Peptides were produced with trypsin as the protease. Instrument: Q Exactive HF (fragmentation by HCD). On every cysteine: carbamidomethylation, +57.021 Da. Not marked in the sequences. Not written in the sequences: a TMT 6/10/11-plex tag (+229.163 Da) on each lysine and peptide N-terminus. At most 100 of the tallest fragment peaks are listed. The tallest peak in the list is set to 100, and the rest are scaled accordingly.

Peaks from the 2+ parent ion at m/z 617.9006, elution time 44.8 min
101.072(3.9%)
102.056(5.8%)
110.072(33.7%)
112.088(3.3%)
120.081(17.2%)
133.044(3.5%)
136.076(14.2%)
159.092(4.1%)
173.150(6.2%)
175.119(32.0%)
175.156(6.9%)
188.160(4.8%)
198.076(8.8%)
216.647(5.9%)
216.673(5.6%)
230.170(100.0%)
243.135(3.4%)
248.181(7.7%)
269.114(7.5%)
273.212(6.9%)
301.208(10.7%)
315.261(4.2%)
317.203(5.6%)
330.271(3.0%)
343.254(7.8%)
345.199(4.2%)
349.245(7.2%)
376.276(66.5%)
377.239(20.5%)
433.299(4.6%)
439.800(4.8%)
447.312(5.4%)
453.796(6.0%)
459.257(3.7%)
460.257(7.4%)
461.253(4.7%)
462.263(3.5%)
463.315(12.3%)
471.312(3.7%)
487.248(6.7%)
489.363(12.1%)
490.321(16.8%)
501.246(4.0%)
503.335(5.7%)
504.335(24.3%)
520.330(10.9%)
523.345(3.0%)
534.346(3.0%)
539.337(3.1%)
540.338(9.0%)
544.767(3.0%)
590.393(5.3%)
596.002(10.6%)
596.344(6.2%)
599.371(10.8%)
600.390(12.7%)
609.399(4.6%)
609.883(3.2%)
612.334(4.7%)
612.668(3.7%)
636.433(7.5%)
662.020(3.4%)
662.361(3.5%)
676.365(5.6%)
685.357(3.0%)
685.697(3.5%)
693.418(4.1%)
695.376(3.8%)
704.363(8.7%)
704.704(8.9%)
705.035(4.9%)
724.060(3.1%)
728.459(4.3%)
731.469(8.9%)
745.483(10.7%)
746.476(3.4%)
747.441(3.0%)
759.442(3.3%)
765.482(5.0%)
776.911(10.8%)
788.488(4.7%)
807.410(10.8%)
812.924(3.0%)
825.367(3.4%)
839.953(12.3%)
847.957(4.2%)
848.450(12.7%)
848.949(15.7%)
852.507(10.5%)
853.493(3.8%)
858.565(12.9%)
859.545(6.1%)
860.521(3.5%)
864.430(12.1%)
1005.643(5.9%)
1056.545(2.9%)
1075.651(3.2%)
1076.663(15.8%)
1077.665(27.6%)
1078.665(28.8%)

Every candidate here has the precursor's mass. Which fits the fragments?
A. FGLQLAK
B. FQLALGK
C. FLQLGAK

Result: C, FLQLGAK. Matched fragment ions of the b and y series: 5 for A, 4 for B and 9 for C.

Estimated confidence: 0.90
Annotation: imm. Q 101.072 | imm. F 120.081 | whole tag 230.170 | a1+ 349.245 | y1+ 376.276 | b1+ 377.239 | y2+ 447.312 | b2+ 490.321 | y3+ 504.335 | a3+ 590.393 | y4-NH3+ 600.390 | parent-NH3++ 609.399 | y5-NH3+ 728.459 | b4+ 731.469 | y5+ 745.483 | b5+ 788.488 | y6+ 858.565
Another precursor seems to contribute: DLFSDGHSEFLK [z=3] - y2+ 489.363 | y3+ 636.433 | b5+ 807.410 | y5+ 852.507 | b6+ 864.430